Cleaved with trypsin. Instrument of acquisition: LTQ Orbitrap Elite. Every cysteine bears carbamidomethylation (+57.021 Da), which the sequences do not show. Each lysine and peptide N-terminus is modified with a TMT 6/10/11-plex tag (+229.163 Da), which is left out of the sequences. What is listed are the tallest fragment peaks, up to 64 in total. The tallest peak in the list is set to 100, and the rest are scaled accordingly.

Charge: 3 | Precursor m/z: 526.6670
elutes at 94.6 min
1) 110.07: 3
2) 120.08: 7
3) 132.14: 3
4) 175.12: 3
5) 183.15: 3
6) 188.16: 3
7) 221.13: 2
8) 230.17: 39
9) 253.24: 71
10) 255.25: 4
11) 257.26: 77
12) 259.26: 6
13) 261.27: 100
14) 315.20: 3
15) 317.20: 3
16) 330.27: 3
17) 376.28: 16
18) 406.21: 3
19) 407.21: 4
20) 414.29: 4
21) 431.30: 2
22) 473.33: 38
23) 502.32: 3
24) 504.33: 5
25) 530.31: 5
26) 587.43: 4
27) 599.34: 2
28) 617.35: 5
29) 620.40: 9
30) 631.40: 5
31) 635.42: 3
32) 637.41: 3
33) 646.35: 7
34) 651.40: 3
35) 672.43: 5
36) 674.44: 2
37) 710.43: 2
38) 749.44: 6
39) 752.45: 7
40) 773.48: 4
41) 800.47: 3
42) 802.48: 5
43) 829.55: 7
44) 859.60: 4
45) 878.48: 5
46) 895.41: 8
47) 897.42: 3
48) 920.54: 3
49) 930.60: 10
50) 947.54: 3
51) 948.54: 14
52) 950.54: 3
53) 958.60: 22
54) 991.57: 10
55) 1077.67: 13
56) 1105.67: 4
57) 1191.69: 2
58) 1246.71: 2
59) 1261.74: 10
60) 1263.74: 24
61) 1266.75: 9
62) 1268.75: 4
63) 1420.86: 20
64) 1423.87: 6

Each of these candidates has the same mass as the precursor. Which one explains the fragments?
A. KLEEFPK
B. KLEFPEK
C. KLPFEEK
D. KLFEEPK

Option A. Matches among the b and y ions: 10 for A, 6 for B, 4 for C and 6 for D.

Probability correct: 99%
Explained peaks: cleaved tag 230.17 | y2 473.33 | b4 958.60 | y1 376.28 | a5 1077.67 | y6 991.57 | a4 930.60 | y3 620.40 | b3 829.55 | imm. F 120.08 | y4 749.44 | y5 878.48 | b5 1105.67 | b1 587.43